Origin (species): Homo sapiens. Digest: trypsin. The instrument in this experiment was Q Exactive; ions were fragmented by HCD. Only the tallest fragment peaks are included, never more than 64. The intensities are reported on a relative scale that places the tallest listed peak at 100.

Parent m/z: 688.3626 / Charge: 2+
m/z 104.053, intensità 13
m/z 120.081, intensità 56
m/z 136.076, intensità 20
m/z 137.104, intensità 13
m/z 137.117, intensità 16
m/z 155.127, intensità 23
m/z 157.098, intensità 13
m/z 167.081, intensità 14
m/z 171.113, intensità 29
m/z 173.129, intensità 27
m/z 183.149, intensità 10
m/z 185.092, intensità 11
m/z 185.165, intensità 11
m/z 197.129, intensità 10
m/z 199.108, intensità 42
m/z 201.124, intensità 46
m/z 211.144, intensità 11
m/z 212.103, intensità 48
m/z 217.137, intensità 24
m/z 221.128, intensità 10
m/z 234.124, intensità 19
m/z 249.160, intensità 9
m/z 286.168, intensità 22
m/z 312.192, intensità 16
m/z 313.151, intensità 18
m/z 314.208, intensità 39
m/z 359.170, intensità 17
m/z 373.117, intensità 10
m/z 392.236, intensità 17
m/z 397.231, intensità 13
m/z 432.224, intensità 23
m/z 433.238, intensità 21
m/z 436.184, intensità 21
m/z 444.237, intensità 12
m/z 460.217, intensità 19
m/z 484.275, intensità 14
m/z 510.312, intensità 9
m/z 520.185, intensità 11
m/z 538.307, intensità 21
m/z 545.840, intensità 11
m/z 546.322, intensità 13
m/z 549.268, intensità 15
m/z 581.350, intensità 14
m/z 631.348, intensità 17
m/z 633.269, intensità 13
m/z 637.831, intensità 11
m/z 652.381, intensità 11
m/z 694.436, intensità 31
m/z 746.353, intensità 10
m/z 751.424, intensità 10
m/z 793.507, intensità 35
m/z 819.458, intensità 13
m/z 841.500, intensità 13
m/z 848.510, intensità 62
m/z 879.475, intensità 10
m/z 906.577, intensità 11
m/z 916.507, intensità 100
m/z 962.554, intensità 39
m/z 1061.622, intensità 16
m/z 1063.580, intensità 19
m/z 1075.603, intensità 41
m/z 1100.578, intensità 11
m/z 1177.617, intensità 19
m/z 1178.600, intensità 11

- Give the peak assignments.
  y1 155.127, y2 286.168, y3 433.238, y4 546.322, y7 819.458, y8 916.507, y9 1063.580, y10 1177.617, y11^2 637.831, b2 199.108, b3 313.151, b4 460.217, y1-H2O 137.117, a2 171.113, a4 432.224, internal-PNF 359.170, internal-PSSVL 484.275, internal-PSSVLF 631.348, M immonium 104.053, F immonium 120.081

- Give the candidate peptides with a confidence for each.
  TPNFPSSVLFMK[Label:13C(6)15N(2)]
Chance of being right: 99%
Other possibilities: none